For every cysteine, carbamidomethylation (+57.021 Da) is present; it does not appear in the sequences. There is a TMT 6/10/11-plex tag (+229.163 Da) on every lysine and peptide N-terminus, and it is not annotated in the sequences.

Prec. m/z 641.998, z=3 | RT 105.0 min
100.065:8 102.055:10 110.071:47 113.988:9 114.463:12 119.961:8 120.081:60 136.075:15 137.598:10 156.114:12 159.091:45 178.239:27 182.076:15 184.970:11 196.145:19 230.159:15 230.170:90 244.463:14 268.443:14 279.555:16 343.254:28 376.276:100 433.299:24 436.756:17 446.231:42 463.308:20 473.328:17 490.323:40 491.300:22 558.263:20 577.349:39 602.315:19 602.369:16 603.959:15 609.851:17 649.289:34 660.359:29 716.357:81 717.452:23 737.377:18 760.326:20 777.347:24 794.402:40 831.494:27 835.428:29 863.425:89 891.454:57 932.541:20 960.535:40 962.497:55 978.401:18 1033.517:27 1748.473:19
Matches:
  WADNFVAPGCGGSK (confident, 99%)
Calculated monoisotopic mass: 1922.9715 Da | Share of listed intensity explained: 51% | Bonds covered: 10 of 13 | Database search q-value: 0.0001 | Taxon: Felis catus | Precursor neutral mass: 1922.972 Da | Order taken from the database: W1-D3
Annotation:
100.065 8 n/a
102.055 10 n/a
110.071 47 n/a
113.988 9 n/a
114.463 12 n/a
119.961 8 n/a
120.081 60 immonium F
136.075 15 n/a
137.598 10 n/a
156.114 12 n/a
159.091 45 immonium W
178.239 27 n/a
182.076 15 n/a
184.970 11 n/a
196.145 19 n/a
230.159 15 n/a
230.170 90 tag ion
244.463 14 n/a
268.443 14 n/a
279.555 16 n/a
343.254 28 n/a
376.276 100 y1
433.299 24 n/a
436.756 17 n/a
446.231 42 y7^2
463.308 20 y2
473.328 17 n/a
490.323 40 n/a
491.300 22 n/a
558.263 20 n/a
577.349 39 y4
602.315 19 b3
602.369 16 n/a
603.959 15 n/a
609.851 17 n/a
649.289 34 n/a
660.359 29 n/a
716.357 81 b4
717.452 23 n/a
737.377 18 y5
760.326 20 n/a
777.347 24 n/a
794.402 40 y6
831.494 27 n/a
835.428 29 a5
863.425 89 b5
891.454 57 y7
932.541 20 n/a
960.535 40 n/a
962.497 55 b6
978.401 18 n/a
1033.517 27 n/a
1748.473 19 n/a

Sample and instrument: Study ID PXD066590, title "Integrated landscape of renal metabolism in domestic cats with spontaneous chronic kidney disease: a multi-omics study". The sample under study is from Felis catus. Proteolysis: trypsin. Instrument for these spectra: Orbitrap Fusion Lumos.